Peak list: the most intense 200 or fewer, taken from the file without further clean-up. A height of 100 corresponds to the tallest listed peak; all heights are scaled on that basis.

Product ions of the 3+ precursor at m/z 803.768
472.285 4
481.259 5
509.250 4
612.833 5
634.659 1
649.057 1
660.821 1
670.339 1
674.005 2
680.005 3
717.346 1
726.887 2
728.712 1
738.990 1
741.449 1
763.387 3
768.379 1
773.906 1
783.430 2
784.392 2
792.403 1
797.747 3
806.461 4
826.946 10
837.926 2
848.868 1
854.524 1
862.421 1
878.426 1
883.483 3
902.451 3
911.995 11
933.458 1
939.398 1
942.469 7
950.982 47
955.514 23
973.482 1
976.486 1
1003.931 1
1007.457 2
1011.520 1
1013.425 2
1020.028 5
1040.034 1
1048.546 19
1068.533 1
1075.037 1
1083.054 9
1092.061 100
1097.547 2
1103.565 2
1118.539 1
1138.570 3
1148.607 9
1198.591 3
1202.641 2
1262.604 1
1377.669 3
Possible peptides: {"LLSGESGISLIDRFDASKFPTR": "99%"}
Modified residues: none; Theoretical neutral mass: 2408.2700 Da; Bonds covered: 14 of 21; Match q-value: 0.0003; Stretches of unproven order: F14-D15, A16-R22
Fragment ions: y(20)^2 (1092.061), y(17)^2 (955.514), y(19)^2 (1048.546), y(16)^2 (911.995), y(14)^2 (826.946), y(21)^2 (1148.607), y(20)-H2O^2 (1083.054), y(18)^2 (1020.028), y(10)^2 (612.833), y(7) (806.461), y(15)^2 (883.483), y(13)^2 (783.430), y(12)^2 (726.887), y(9) (1068.533), y(11)^2 (670.339), y(18)-NH3^2 (1011.520), y(19)-NH3^2 (1040.034)

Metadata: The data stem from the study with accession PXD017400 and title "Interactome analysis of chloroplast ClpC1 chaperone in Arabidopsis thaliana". The material is from Arabidopsis thaliana. The sample: material: rosette leaf, StrepTactin affinity eluate. The enzyme used for digestion was trypsin. The mass spectrometer used for acquisition was Q Exactive.